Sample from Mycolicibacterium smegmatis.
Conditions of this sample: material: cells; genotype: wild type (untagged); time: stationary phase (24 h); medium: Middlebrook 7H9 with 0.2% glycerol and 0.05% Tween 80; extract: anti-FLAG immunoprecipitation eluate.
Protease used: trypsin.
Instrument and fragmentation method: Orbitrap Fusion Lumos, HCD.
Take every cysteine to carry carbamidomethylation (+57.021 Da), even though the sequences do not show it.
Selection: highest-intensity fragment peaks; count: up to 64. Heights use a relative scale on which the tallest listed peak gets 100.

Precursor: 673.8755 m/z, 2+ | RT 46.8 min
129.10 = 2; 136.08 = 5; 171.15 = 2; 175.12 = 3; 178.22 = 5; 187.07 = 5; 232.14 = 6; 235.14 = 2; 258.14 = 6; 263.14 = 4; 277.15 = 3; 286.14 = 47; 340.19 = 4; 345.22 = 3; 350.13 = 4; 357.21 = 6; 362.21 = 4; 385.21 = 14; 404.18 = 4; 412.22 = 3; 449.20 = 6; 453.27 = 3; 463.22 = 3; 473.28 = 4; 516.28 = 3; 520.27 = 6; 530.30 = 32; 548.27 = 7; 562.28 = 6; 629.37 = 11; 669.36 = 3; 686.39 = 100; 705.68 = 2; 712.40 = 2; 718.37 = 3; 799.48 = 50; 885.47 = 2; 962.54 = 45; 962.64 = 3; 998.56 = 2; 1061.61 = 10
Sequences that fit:
1. ADVVYLGVGQLGR (0.99)
Modifications: none; Calculated mass: 1345.7354 Da; Matched intensity: 87%; From protein: Metallo-beta-lactamase superfamily protein (MSMEG_6071, A0R555); Position in protein: 215-227
Matched peaks:
129.10 = 2 <none>; 136.08 = 5 <immonium Y>; 171.15 = 2 <none>; 175.12 = 3 <y1>; 178.22 = 5 <none>; 187.07 = 5 <b2>; 232.14 = 6 <y2>; 235.14 = 2 <int VY-CO>; 258.14 = 6 <a3>; 263.14 = 4 <int VY>; 277.15 = 3 <int YL>; 286.14 = 47 <b3>; 340.19 = 4 <none>; 345.22 = 3 <y3>; 350.13 = 4 <none>; 357.21 = 6 <a4>; 362.21 = 4 <int VVY>; 385.21 = 14 <b4>; 404.18 = 4 <none>; 412.22 = 3 <none>; 449.20 = 6 <none>; 453.27 = 3 <none>; 463.22 = 3 <none>; 473.28 = 4 <y4>; 516.28 = 3 <none>; 520.27 = 6 <a5>; 530.30 = 32 <y5>; 548.27 = 7 <b5>; 562.28 = 6 <none>; 629.37 = 11 <y6>; 669.36 = 3 <y7-NH3>; 686.39 = 100 <y7>; 705.68 = 2 <none>; 712.40 = 2 <none>; 718.37 = 3 <b7>; 799.48 = 50 <y8>; 885.47 = 2 <none>; 962.54 = 45 <y9>; 962.64 = 3 <none>; 998.56 = 2 <none>; 1061.61 = 10 <y10>